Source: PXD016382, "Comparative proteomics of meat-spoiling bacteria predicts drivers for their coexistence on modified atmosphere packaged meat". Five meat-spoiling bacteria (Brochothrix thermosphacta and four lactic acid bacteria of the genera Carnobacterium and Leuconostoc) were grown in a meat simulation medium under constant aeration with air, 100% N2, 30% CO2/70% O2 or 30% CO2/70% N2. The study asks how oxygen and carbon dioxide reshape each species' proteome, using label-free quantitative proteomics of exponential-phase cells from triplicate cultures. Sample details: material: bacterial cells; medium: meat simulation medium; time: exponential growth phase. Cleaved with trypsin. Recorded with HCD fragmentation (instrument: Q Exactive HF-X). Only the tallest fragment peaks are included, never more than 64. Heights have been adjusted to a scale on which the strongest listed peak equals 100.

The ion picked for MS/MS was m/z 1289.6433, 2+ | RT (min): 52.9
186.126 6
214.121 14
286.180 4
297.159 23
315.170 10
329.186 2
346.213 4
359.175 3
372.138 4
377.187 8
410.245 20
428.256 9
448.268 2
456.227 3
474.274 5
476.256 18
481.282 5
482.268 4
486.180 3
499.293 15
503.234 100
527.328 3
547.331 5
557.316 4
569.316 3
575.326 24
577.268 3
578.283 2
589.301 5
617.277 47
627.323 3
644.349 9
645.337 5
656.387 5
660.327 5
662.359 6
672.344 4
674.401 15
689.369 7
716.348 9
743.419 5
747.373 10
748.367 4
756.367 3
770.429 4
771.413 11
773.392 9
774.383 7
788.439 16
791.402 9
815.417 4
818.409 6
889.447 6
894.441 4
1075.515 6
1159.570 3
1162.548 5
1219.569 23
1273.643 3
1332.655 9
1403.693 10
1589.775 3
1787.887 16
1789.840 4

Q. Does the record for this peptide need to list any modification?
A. No.

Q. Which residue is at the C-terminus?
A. Lysine, written K.

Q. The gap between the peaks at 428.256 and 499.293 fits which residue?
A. The peaks are 71.037 apart, matching alanine (A) with residue mass 71.037.

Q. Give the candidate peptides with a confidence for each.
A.
1. NVTIAYEPTWAIGSGEAASADQAQK - 99%

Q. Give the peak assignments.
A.
186.13: a2
214.12: b2
286.18: internal-TIA
297.16: b3-H2O
315.17: b3
329.19: y3-NH3
346.21: y3
359.18: internal-TWA
410.25: b4-H2O
428.26: b4
456.23: internal-PTWA
474.27: y4
481.28: b5-H2O
482.27: b5-NH3
499.29: b5
569.32: internal-PTWAI
589.30: y5
644.35: b6-H2O
645.34: b6-NH3
662.36: b6
747.37: y7
773.39: b7-H2O
774.38: b7-NH3
791.40: b7
818.41: y8
889.45: y9
894.44: y18 2+
1075.52: y11
1162.55: y12
1219.57: y13
1332.66: y14
1403.69: y15
1589.78: y16
1787.89: y18

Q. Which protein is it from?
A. Triosephosphate isomerase (tpiA, A0AB35G0L4, Leuconostoc gelidum), residues 168 to 192 (other genes whose proteins hold it: 1).

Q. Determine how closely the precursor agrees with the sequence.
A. Referenced to the computed m/z of 1289.6246, the error is +14.5 ppm.

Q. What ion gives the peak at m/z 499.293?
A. m/z 499.293 is labelled b5, which refers to the first 5 residues (NVTIA), charge 1+.